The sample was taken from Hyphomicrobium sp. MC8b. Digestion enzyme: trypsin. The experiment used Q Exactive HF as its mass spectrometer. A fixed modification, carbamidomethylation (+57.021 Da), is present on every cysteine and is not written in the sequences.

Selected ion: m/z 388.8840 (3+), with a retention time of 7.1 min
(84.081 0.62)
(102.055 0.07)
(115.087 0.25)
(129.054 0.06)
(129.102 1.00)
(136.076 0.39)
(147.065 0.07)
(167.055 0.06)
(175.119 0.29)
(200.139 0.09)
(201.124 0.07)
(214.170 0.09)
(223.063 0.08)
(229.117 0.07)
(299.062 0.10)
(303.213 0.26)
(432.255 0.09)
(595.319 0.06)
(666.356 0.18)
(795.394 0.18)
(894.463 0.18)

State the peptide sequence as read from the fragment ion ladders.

The precursor's neutral mass is 1163.630 Da, given m/z 388.8840 and charge 3+.

Stepping through the y ions from the C-terminus, beginning from water plus a proton (19.018):
y1 175.119: +156.101 = R
y2 303.213: +128.094 = K
y3 432.255: +129.042 = E
y4 595.319: +163.064 = Y
y5 666.356: +71.037 = A
y6 795.394: +129.038 = E
y7 894.463: +99.069 = V
Taking the last y ion from MH+ leaves 270.17 = an open gap

From these steps alone: (270.17 Da)VEAYEKR.

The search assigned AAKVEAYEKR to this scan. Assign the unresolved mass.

AAK accounts for the 270.17 gap (calc. 270.169).
Calculated mass 1163.630 Da; observed 1163.630 Da.

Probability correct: 99%
Assigned peaks: 84.08 imm. K-NH3 | 136.08 imm. Y | 175.12 y1 | 303.21 y2 | 115.09 a2 | 894.46 y7 | 795.39 y6 | 666.36 y5 | 200.14 internal AK | 432.26 y3 | 229.12 internal VE | 102.06 imm. E | 201.12 internal VE-CO | 595.32 y4